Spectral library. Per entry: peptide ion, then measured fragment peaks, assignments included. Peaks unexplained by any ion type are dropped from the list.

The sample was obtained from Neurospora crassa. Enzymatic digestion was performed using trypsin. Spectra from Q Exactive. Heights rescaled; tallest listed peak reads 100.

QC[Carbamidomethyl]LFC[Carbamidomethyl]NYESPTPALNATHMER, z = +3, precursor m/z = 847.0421
101.072 27 a1
110.071 15 Imm-H
120.081 33 Imm-F
133.044 14 Imm-C(cam)
136.076 62 Imm-Y
141.102 17 int PA-CO
169.097 37 int PA
171.113 24 int PT-CO
175.119 51 y1
199.108 19 int PT
271.086 8 b2-H2O
272.070 41 b2-NH3
275.081 16 int C[Carbamidomethyl]N
278.114 14 int NY
282.180 8 int PAL
289.097 21 b2
293.113 8 int YE
304.162 8 y2
385.155 44 b3-NH3
402.181 24 b3
435.202 8 y3
438.145 8 int C[Carbamidomethyl]NY
570.286 59 y10 2+
572.259 25 y4
858.391 45 y7
971.472 40 y8
1042.511 19 y9
1139.568 100 y10
1337.662 33 y12
Estimated confidence: 99%

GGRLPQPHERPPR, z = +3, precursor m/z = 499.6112
101.071 20 Imm-Q
102.056 29 Imm-E
110.072 99 Imm-H
112.088 32 Imm-R-NH3
115.051 23 b2
175.119 100 y1
241.149 15 b5 2+
254.126 33 b3-NH3
263.167 15 y4 2+
271.151 32 b3
369.225 28 y3
384.236 21 b4
436.229 22 y7-NH3 2+
444.745 37 y7 2+
493.936 43 precursor-NH3 3+
557.301 75 y9 2+
581.353 22 a6
609.350 48 b6
613.845 28 y10 2+
637.340 28 y5-NH3
683.372 16 y11-NH3 2+
774.401 18 y6-NH3
Estimated confidence: 99%